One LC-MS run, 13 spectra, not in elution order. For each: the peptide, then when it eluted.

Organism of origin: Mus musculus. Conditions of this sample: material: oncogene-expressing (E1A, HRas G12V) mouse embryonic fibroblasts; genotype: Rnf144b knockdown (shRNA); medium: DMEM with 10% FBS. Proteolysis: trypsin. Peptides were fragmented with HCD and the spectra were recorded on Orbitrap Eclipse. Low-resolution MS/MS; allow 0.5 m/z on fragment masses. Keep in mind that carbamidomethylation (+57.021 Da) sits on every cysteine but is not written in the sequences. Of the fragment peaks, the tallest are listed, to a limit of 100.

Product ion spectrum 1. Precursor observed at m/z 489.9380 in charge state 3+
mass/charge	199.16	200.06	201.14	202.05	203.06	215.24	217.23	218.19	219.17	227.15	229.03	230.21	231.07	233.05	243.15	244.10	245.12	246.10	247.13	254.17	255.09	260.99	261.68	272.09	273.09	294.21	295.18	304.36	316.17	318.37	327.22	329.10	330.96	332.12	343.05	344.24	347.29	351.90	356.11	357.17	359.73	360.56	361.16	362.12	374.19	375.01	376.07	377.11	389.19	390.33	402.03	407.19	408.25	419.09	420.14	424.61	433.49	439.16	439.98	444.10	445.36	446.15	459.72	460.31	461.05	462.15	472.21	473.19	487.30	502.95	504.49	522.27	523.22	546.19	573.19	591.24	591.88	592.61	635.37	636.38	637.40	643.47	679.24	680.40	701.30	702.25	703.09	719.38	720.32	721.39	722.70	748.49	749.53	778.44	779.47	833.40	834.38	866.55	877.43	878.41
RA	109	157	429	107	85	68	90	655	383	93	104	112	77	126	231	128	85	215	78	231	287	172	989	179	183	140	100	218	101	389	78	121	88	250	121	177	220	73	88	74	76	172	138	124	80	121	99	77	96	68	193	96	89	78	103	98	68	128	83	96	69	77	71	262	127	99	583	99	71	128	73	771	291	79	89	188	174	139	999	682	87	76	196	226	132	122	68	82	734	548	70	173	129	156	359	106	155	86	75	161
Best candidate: RHLDLIEMLEAK (prob. 0.99)
Labelled peaks: 218.19 -> y2+, 347.29 -> y3+, 460.31 -> y4+, 591.24 -> y5+, 720.32 -> y6+, 833.40 -> y7+, 294.21 -> b2+, 407.19 -> b3+, 522.27 -> b4+, 261.68 -> b4++, 635.37 -> b5+, 318.37 -> b5++, 748.49 -> b6+, 877.43 -> b7+, 201.14 -> y2-NH3+, 523.22 -> b4+ 13C
RT (min): 66.2

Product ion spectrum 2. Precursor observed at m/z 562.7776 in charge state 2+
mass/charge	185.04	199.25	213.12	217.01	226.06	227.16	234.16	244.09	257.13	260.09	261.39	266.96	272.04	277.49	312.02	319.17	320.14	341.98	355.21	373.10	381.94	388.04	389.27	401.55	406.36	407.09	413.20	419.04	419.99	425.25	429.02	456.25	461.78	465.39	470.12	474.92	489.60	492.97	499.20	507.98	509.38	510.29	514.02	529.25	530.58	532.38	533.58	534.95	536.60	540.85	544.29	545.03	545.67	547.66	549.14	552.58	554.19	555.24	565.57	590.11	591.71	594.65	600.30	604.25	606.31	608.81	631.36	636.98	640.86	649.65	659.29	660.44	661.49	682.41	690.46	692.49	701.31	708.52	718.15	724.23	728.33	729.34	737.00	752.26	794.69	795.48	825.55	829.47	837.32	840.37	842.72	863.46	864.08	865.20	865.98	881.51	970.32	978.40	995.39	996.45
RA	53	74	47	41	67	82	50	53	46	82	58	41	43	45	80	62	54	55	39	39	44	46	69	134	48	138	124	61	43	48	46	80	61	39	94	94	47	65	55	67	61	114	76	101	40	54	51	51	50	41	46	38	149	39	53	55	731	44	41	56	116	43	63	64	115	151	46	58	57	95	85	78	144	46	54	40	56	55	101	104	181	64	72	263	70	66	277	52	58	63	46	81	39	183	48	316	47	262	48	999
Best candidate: KDESEEFLK (prob. 0.98)
Labelled peaks: 260.09 -> y2+, 407.09 -> y3+, 752.26 -> y6+, 881.51 -> y7+, 996.45 -> y8+, 244.09 -> b2+, 373.10 -> b3+, 718.15 -> b6+, 865.20 -> b7+, 978.40 -> b8+, 226.06 -> b2-H2O+, 227.16 -> b2-NH3+
RT (min): 24.2

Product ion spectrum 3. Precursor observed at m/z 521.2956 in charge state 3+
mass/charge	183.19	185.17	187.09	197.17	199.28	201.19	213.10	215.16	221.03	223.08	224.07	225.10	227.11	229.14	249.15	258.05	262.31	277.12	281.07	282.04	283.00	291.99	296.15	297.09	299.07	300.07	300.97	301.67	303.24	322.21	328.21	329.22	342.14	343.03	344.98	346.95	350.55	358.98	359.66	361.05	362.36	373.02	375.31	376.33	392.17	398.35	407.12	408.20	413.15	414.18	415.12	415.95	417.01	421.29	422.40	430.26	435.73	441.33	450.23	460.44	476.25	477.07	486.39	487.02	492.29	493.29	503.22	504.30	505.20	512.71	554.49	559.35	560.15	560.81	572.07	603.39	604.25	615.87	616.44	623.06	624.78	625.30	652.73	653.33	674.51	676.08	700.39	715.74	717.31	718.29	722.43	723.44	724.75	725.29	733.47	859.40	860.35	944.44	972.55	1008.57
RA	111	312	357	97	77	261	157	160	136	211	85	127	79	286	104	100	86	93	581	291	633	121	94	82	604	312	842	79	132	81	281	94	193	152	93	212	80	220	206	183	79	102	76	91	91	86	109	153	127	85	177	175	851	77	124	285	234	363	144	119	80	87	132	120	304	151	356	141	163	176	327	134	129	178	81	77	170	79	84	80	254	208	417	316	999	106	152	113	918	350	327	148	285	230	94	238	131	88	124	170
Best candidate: IVDIIYQPQAVFR (prob. 0.95)
Labelled peaks: 322.21 -> y2+, 421.29 -> y3+, 492.29 -> y4+, 1008.57 -> y8+, 213.10 -> b2+, 328.21 -> b3+, 441.33 -> b4+, 554.49 -> b5+, 603.39 -> y5-NH3+, 185.17 -> a2+, 717.31 -> y6+ or b6+
RT (min): 85.2

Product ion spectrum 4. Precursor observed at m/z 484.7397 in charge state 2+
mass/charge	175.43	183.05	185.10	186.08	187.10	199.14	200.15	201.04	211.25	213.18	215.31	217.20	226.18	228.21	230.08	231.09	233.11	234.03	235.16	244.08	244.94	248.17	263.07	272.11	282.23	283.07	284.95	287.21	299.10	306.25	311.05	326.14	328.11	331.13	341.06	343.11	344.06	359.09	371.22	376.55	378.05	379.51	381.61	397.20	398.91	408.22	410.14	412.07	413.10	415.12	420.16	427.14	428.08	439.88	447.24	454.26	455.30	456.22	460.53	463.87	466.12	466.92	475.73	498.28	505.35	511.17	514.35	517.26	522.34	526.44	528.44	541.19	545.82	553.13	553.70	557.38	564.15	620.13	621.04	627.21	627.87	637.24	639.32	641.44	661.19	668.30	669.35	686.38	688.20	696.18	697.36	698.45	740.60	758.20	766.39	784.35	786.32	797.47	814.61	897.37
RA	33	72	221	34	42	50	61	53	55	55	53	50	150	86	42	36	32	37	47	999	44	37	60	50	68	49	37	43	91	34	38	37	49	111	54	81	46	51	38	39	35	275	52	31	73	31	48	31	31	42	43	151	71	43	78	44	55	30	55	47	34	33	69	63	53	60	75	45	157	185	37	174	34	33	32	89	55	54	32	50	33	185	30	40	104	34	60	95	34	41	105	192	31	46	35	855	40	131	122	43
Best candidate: ALFDYDPK (prob. 0.99)
Labelled peaks: 244.08 -> y2+, 359.09 -> y3+, 522.34 -> y4+, 637.24 -> y5+, 784.35 -> y6+, 185.10 -> b2+, 447.24 -> b4+, 226.18 -> y2-H2O+, 697.36 -> a6+
RT (min): 55.4

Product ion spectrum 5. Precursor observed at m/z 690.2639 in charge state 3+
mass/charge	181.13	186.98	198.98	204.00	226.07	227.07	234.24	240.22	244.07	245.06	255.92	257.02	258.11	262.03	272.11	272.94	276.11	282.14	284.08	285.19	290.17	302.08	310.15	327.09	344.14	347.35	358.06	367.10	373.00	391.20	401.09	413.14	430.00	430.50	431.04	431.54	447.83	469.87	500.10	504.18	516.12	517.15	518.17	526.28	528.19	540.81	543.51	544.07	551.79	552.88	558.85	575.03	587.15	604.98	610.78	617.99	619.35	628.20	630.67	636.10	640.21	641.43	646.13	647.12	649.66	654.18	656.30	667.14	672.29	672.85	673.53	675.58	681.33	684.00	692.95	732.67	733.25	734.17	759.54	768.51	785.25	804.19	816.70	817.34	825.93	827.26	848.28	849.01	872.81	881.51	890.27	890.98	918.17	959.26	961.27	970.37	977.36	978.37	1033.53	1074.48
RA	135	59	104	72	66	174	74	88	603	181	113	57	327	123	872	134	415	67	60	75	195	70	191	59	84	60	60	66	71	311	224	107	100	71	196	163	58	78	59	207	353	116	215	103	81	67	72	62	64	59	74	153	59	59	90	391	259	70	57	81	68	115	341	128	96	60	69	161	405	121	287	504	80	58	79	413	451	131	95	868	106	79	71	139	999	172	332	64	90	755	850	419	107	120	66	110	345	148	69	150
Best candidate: ECEDADDKEEDNDIDEK (prob. 0.99)
Labelled peaks: 276.11 -> y2+, 391.20 -> y3+, 504.18 -> y4+, 619.35 -> y5+, 310.15 -> y5++, 733.25 -> y6+, 367.10 -> y6++, 848.28 -> y7+, 977.36 -> y8+, 617.99 -> y10++, 675.58 -> y11++, 732.67 -> y12++, 768.51 -> y13++, 825.93 -> y14++, 890.27 -> y15++, 970.37 -> y16++, 290.17 -> b2+, 401.09 -> b3-H2O+, 516.12 -> b4-H2O+, 587.15 -> b5-H2O+, 262.03 -> a2+, 517.15 -> b4-H2O+ 13C, 734.17 -> y6+ 13C, 978.37 -> y8+ 13C
RT (min): 17.5

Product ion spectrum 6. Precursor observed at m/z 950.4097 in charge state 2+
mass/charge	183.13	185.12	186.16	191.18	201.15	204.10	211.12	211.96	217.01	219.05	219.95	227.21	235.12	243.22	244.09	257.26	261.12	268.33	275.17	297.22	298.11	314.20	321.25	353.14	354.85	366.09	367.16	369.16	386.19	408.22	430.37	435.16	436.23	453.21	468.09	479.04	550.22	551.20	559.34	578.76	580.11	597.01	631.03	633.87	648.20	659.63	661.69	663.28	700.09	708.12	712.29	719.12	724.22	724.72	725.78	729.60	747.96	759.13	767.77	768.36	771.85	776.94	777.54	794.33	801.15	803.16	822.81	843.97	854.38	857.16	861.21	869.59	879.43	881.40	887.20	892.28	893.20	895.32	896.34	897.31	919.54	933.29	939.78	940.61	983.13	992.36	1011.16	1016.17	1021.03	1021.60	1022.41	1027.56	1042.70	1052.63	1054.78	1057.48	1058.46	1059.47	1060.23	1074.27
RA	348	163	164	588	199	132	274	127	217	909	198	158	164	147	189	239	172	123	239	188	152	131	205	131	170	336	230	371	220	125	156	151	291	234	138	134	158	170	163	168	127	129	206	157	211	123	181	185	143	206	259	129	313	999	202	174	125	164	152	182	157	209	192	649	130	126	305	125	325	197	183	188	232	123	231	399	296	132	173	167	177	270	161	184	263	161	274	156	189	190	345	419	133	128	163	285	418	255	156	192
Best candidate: FAFSPLSEEDEEDEQK (prob. 0.99)
Labelled peaks: 275.17 -> y2+, 648.20 -> y5+, 892.28 -> y7+, 724.72 -> y12++, 219.05 -> b2+, 366.09 -> b3+, 453.21 -> b4+, 550.22 -> b5+, 663.28 -> b6+, 879.43 -> b8+, 435.16 -> b4-H2O+, 191.18 -> a2+
RT (min): 69.1

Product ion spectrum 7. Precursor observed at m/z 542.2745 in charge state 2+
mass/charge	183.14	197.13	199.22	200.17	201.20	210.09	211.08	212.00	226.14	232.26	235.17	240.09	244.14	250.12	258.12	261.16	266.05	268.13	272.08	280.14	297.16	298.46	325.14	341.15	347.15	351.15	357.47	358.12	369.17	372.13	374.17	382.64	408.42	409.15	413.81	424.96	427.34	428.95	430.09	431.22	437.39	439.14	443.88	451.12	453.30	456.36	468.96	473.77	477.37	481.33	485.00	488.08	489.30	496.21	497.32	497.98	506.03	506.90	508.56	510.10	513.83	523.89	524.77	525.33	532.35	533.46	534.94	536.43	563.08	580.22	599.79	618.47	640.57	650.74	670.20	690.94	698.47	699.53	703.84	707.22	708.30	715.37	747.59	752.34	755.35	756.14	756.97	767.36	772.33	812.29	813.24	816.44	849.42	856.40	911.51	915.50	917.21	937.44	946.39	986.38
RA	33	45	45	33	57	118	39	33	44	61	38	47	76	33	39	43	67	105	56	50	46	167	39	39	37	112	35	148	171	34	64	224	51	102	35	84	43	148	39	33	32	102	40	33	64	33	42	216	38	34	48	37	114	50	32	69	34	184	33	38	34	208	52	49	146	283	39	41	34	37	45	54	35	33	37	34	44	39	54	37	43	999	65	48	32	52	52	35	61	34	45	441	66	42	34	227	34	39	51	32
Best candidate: APVTPEGAEGR (prob. 0.99)
Labelled peaks: 232.26 -> y2+, 489.30 -> y5+, 715.37 -> y7+, 358.12 -> y7++, 816.44 -> y8+, 915.50 -> y9+, 506.90 -> y10++, 268.13 -> b3+, 369.17 -> b4+, 250.12 -> b3-H2O+, 351.15 -> b4-H2O+, 533.46 -> precursor-H2O++
RT (min): 17.6

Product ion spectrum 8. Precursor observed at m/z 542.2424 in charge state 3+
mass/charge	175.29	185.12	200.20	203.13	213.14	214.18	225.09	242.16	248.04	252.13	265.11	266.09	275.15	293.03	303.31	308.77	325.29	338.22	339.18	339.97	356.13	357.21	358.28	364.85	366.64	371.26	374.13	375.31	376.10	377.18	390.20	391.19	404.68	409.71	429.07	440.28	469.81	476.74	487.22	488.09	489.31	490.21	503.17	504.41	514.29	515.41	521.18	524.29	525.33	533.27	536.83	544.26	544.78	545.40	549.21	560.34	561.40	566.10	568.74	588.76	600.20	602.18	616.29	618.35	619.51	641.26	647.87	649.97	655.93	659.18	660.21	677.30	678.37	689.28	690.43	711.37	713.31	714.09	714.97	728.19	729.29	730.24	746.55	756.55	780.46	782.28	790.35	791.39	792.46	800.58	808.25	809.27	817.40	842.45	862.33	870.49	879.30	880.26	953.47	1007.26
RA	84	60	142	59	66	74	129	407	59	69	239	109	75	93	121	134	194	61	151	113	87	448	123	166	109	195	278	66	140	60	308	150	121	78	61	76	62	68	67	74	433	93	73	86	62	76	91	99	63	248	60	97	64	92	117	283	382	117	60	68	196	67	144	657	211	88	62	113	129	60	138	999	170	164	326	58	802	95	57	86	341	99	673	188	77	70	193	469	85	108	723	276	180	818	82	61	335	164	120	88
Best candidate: [Gln->pyro-Glu]-QSVNHQMAQEDAQR (prob. 0.99)
Labelled peaks: 175.29 -> y1+, 303.31 -> y2+, 374.13 -> y3+, 489.31 -> y4+, 618.35 -> y5+, 746.55 -> y6+, 817.40 -> y7+, 549.21 -> b5+, 275.15 -> b5++, 677.30 -> b6+, 339.18 -> b6++, 808.25 -> b7+, 404.68 -> b7++, 879.30 -> b8+, 440.28 -> b8++, 1007.26 -> b9+, 504.41 -> b9++, 568.74 -> b10++, 375.31 -> y3+ 13C, 490.21 -> y4+ 13C, 619.51 -> y5+ 13C, 678.37 -> b6+ 13C, 809.27 -> b7+ 13C, 880.26 -> b8+ 13C
RT (min): 22.4

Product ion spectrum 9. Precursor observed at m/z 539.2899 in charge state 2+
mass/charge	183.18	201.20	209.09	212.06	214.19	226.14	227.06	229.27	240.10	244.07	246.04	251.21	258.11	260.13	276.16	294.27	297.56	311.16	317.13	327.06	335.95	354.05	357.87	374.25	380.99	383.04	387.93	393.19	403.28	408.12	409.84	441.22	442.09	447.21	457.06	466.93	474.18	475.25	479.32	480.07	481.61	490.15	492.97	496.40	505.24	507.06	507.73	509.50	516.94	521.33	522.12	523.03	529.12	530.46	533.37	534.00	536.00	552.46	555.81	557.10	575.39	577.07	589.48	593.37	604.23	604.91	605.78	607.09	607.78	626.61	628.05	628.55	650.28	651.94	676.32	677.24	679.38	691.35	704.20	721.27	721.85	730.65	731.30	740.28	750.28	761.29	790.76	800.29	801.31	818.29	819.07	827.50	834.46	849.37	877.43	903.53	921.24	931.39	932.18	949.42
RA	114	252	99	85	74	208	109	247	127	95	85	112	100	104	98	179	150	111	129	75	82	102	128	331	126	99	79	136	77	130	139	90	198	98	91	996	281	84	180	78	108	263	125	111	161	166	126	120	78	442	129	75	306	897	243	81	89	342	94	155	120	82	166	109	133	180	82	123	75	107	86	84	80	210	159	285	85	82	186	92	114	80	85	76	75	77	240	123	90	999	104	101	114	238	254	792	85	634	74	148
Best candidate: RMSVTEGGIK (prob. 0.99)
Labelled peaks: 317.13 -> y3+, 374.25 -> y4+, 604.23 -> y6+, 921.24 -> y9+, 474.18 -> b4+, 704.20 -> b6+, 761.29 -> b7+, 818.29 -> b8+, 931.39 -> b9+, 800.29 -> b8-H2O+, 260.13 -> y2+ or a2+, 530.46 -> precursor-H2O++, 475.25 -> b4+ 13C
RT (min): 17.0

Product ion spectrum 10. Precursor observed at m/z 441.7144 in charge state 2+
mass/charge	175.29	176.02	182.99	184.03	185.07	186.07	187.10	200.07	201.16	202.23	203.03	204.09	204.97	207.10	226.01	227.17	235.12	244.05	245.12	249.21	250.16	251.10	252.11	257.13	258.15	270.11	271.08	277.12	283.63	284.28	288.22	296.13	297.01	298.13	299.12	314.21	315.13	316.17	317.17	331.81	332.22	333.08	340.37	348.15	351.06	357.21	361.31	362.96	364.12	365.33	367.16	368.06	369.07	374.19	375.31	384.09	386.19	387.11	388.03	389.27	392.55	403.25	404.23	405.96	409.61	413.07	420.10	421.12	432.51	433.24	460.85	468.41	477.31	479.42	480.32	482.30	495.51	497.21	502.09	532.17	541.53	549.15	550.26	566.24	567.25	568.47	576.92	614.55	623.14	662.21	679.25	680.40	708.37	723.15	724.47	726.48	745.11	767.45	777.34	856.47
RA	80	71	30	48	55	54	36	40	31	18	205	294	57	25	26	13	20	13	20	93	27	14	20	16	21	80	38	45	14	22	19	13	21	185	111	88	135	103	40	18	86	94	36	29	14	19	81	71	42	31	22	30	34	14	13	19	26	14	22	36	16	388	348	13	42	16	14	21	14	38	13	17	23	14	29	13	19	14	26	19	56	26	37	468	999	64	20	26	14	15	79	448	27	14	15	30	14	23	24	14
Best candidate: EGESYIGK (prob. 0.95)
Labelled peaks: 204.09 -> y2+, 317.17 -> y3+, 480.32 -> y4+, 567.25 -> y5+, 403.25 -> b4+, 566.24 -> b5+, 679.25 -> b6+, 550.26 -> y5-NH3+, 298.13 -> b3-H2O+
RT (min): 19.0

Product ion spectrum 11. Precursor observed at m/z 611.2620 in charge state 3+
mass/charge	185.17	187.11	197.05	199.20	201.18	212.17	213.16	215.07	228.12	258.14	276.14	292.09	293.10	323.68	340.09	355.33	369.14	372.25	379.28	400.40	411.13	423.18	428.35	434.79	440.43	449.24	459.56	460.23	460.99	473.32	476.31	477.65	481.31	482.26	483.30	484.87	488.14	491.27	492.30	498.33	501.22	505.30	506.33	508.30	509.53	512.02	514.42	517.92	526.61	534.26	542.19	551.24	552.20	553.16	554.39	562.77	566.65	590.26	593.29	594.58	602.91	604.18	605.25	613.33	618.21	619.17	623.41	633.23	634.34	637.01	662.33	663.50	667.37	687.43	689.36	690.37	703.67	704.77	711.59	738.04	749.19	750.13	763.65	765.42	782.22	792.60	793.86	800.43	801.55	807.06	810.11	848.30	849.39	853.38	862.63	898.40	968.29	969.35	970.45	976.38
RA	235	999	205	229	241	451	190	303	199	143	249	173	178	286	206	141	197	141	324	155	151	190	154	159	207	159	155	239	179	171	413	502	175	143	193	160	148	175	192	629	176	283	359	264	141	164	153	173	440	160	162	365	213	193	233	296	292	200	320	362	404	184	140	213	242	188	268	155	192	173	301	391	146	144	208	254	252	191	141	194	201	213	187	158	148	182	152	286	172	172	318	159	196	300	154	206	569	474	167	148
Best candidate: DVPNPNQVDDDDEGFR (prob. 0.99)
Labelled peaks: 379.28 -> y3+, 508.30 -> y4+, 623.41 -> y5+, 853.38 -> y7+, 968.29 -> y8+, 484.87 -> y8++, 534.26 -> y9++, 215.07 -> b2+, 765.42 -> b7+, 505.30 -> b5-H2O+, 187.11 -> a2+
RT (min): 55.3

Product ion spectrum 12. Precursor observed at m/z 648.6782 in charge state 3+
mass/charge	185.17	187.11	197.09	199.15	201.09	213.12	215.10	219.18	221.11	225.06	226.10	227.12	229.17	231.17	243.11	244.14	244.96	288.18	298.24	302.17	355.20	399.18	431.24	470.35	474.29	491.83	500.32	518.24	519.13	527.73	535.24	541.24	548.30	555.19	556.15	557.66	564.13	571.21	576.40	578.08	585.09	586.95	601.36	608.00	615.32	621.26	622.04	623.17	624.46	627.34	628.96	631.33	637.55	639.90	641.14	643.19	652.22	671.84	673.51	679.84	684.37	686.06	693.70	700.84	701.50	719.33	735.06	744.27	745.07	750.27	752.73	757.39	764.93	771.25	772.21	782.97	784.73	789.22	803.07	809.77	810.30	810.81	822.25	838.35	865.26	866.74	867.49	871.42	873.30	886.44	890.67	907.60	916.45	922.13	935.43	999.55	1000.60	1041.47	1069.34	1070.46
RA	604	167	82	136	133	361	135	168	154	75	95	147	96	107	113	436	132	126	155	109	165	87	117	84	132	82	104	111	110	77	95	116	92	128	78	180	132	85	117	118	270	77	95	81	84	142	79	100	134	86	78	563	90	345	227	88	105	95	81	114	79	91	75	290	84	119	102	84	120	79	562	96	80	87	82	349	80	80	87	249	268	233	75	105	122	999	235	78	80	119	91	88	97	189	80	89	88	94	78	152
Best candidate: IVIDFDSINSRPSQKPQ (prob. 0.99)
Labelled peaks: 244.14 -> y2+, 500.32 -> y4+, 684.37 -> y6+, 1041.47 -> y9+, 621.26 -> y11++, 752.73 -> y13++, 866.74 -> y15++, 213.12 -> b2+, 631.33 -> b11++, 185.17 -> a2+, 298.24 -> a3+, 578.08 -> y10++ or y15+++
RT (min): 57.8

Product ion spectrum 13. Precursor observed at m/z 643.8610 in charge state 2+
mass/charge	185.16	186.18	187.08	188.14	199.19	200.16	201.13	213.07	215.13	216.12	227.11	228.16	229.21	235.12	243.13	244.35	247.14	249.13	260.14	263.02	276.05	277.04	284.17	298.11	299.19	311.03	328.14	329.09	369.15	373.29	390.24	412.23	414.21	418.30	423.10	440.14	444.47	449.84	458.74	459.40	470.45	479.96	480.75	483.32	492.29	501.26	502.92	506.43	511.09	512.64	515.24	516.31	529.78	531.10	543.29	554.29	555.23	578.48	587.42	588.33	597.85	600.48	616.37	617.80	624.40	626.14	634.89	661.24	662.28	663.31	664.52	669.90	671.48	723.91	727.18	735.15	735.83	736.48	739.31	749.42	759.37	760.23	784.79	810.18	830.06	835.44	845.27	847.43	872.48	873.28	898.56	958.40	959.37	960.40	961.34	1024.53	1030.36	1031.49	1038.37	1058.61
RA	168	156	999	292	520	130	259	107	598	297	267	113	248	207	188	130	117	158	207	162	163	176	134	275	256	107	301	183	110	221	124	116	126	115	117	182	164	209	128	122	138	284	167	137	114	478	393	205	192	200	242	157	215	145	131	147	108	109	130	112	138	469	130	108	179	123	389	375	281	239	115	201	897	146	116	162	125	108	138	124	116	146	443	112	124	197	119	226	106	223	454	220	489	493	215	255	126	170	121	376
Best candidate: LDCNLAVQLLK (prob. 0.99)
Labelled peaks: 260.14 -> y2+, 373.29 -> y3+, 501.26 -> y4+, 600.48 -> y5+, 671.48 -> y6+, 784.79 -> y7+, 898.56 -> y8+, 1058.61 -> y9+, 229.21 -> b2+, 616.37 -> b5+, 483.32 -> y4-H2O+, 201.13 -> a2+, 634.89 -> precursor-H2O++
RT (min): 77.1